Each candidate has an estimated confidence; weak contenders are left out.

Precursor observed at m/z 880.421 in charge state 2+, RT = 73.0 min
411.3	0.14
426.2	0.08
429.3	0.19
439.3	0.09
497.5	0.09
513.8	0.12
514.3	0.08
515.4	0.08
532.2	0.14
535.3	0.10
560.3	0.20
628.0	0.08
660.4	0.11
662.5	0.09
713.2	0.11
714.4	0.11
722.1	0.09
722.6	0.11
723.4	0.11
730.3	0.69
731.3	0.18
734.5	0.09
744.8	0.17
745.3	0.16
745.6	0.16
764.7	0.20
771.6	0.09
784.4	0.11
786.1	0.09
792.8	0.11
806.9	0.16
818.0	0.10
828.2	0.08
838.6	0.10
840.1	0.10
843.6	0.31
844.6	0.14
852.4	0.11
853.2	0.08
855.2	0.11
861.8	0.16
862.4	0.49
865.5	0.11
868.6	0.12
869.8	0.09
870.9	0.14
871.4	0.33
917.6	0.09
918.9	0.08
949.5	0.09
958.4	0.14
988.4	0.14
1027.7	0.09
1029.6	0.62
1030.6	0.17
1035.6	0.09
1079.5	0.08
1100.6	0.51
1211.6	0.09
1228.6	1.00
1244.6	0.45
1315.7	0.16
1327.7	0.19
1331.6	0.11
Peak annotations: 411.3 y5-H2O, 429.3 y5, 514.3 b5-H2O, 532.2 b5, 560.3 y6, 660.4 b6, 730.3 y8, 731.3 b7, 784.4 b8-H2O, 843.6 y9, 844.6 y9 isotope, 871.4 precursor-H2O^2+, 958.4 y10, 1029.6 y11, 1100.6 y12, 1228.6 y13, 1327.7 y14, 1331.6 b13
Best candidate: SC[+57.0215]GQVQAADIGLMGGPAK
Reliability: firm
Next best: none found
Modifications: carbamidomethylation on C2 | Cleavages seen: 9 of 17 | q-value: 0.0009 | Protein: Ferredoxin--nitrite reductase, chloroplastic (AB1Y20_004709, A0AB34IXA9) | Location: 529-546 | Protein's organism: Prymnesium parvum | Precursor neutral mass: 1758.827 Da

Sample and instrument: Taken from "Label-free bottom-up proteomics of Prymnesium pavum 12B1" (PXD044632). Derived from Prymnesium parvum. Sample details: strain: 12B1; material: lyophilized cell pellet; extract: tryptic peptides (urea/SDS lysate). Peptides were produced with trypsin as the protease. The instrument in this experiment was Orbitrap Fusion; ions were fragmented by CID. Fragments were measured at unit resolution, so match them within 0.5 m/z.